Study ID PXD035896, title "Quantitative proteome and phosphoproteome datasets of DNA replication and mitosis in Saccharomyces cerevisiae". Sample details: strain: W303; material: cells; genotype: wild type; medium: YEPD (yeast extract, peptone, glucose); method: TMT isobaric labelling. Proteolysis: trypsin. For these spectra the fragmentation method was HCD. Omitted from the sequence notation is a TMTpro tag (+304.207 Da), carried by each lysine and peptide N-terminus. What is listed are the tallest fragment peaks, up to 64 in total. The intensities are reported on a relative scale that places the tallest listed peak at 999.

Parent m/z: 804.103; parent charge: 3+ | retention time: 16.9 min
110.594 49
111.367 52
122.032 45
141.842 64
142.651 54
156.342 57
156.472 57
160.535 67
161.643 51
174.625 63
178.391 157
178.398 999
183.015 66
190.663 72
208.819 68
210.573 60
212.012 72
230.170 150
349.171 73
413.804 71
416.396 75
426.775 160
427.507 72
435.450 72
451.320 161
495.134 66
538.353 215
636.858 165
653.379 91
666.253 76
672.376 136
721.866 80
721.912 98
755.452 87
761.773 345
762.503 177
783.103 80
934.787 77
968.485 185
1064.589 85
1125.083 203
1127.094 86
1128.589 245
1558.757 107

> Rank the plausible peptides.
KDGFESAVGEEDSK (prob. 99%)

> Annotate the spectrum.
451.320 is y1, 538.353 is y2, 653.379 is y3, 968.485 is y6, 1558.757 is y12, 426.775 is b2^2+, 636.858 is b6^2+, 672.376 is b7^2+, 721.912 is b8^2+

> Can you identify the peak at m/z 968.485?
m/z 968.485 is identified as y6, representing the last 6 residues (GEEDSK), charge 1+.